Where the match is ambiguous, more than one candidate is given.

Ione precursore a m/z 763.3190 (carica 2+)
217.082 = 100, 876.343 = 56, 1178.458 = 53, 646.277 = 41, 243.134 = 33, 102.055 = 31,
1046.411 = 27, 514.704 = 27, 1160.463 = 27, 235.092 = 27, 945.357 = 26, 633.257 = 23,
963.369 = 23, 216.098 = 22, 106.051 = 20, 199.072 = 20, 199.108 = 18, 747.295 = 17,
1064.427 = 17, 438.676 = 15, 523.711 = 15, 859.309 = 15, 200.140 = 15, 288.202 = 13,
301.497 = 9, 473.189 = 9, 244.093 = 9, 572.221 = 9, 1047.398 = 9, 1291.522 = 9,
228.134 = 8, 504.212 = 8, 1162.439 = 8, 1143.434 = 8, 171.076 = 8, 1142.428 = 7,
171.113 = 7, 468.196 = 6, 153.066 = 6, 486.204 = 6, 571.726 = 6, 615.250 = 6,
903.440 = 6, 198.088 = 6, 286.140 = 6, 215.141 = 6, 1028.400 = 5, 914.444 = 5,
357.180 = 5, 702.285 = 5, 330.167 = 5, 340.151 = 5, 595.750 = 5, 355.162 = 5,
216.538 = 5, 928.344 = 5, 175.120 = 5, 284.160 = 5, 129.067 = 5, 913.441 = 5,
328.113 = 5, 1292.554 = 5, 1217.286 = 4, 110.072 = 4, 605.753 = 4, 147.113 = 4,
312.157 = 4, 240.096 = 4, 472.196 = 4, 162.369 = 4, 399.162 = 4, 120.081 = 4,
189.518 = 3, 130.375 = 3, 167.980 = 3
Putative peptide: TPSSMENESTNLES [99%]
Monoisotopic mass: 1524.6250 Da
Bonds covered: 11 of 13
Protein: Ubiquitin associated protein 2 like (UBAP2L, H9L3J8)
Precursor neutral mass: 1524.623 Da
Peptide ends: one end was not made by the enzyme
Peak identities:
102.055  immonium E
106.051  y(1)
171.113  a(2)
198.088  int(TN-H2O)
199.108  b(2)
200.140  int(NL-CO)
215.141  int(LE-CO)
216.098  int(TN)
217.082  y(2)-H2O
228.134  int(NL)
235.092  y(2)
243.134  int(LE)
244.093  int(EN)
286.140  b(3)
330.167  y(3)-H2O
355.162  b(4)-H2O
486.204  b(5)-H2O
504.212  b(5)
615.250  b(6)-H2O
633.257  b(6)
747.295  b(7)
859.309  b(8)-NH3
876.343  b(8)
945.357  b(9)-H2O
963.369  b(9)
1046.411  b(10)-H2O
1047.398  b(10)-NH3
1064.427  b(10)
1160.463  b(11)-H2O
1178.458  b(11)
1291.522  b(12)

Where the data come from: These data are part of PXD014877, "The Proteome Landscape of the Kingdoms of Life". Experimental condition: organism: Gallus gallus; fraction: high-pH fraction 7. Digest: trypsin. Acquisition: HCD on Q Exactive.